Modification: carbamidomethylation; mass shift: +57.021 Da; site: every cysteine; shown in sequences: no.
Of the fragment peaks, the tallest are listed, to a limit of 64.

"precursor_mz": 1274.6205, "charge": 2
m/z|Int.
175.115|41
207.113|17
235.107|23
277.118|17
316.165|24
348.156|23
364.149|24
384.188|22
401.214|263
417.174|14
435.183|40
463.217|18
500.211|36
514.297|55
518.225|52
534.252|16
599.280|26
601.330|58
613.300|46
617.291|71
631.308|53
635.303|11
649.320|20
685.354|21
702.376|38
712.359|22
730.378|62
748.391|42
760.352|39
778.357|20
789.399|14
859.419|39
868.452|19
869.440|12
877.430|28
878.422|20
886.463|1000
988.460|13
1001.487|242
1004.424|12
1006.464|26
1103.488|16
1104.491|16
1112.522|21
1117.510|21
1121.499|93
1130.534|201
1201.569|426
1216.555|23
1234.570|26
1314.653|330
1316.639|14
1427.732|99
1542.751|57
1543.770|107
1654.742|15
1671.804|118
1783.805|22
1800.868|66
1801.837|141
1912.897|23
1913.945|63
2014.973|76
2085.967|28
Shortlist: {"VSFEATLEEDILAEDPSTSLPER": "99%"}
Formula: C110H174N26O43 | Precursor mass error: +1.4 ppm | Explained intensity: 83% | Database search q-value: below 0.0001 | From protein: Uncharacterized protein (SMACR_02840, A0A8S8ZV32) | Location: 160-182 | Measured neutral mass: 2547.226 Da | Stretches of unproven order: V1-E4, P16-S17, P21-R23
Annotation:
ion	m/z
y(3)	401.21
y(4)	514.30
y(5)	601.33
y(6)	702.38
y(8)	886.46
y(9)	1001.49
y(10)	1130.53
y(11)	1201.57
y(12)	1314.65
y(13)	1427.73
y(14)	1542.75
y(15)	1671.80
y(16)	1800.87
y(17)	1913.95
y(18)	2014.97
b(4)	463.22
b(5)	534.25
b(6)	635.30
b(7)	748.39
b(8)	877.43
b(9)	1006.46
b(10)	1121.50
b(11)	1234.57
y(3)-NH3	384.19
y(6)-NH3	685.35
y(8)-H2O	868.45
y(8)-NH3	869.44
y(10)-H2O	1112.52
y(12)-NH3++	649.32
y(16)-NH3	1783.81
b(3)-H2O	316.17
b(6)-H2O	617.29
b(7)-H2O	730.38
b(8)-H2O	859.42
b(9)-H2O	988.46
b(10)-H2O	1103.49
int SF-CO	207.11
int SF	235.11
int FE	277.12
int FEA	348.16
int SFE	364.15
b(10)-H2O isotope	1104.49

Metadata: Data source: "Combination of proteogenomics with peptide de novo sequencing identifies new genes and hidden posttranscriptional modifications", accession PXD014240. Sample organism: Sordaria macrospora. Recorded for this sample: strain: R19027 (wild type); genotype: wild type; genome: PRJNA391581; material: mycelium; time: 7 days; medium: BMM liquid medium; method: trypsin digestion, pH 8. The digesting enzyme was trypsin.